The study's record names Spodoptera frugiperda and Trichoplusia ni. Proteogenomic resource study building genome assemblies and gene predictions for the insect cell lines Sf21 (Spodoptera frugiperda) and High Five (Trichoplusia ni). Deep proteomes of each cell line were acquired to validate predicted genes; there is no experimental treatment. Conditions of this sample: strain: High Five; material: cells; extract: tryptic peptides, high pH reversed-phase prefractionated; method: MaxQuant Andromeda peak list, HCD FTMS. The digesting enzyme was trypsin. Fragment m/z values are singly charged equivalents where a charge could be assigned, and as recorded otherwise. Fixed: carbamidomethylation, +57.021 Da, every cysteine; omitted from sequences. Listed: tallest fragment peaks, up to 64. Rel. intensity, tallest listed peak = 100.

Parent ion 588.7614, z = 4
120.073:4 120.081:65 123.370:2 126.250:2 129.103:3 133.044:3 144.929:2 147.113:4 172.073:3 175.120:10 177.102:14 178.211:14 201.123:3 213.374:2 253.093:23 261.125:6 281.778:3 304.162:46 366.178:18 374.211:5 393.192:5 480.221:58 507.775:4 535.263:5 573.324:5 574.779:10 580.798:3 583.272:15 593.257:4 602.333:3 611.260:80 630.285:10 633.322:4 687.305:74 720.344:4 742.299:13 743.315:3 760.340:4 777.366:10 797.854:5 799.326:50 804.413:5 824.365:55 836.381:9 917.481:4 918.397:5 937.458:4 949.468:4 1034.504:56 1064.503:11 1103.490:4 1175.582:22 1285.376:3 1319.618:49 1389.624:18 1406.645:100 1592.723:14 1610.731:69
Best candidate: DHINMMGFSGNNPLHGPNDER [secure, 99%]
Modifications: none; Monoisotopic mass: 2351.0171 Da; Precursor mass error: -0.3 ppm; Matched intensity: 81%; Bonds covered: 16 of 20; From protein: Purine nucleoside phosphorylase (LOC113496055, A0A7E5VS26); Protein positions: 175-195
What each peak is: imm(F) = 120.08, internal-GN = 172.07, y1 = 175.12, b2 = 253.09, y2 = 304.16, b3 = 366.18, b4 = 480.22, y10²⁺ = 574.78, b5-H2O = 593.26, b5 = 611.26, y5 = 630.29, y6 = 687.31, b6 = 742.30, y14²⁺ = 777.37, b7 = 799.33, y7 = 824.37, y8 = 937.46, y9 = 1034.50, y12 = 1319.62, y13-NH3 = 1389.62, y13 = 1406.65, y15-H2O = 1592.72, y15 = 1610.73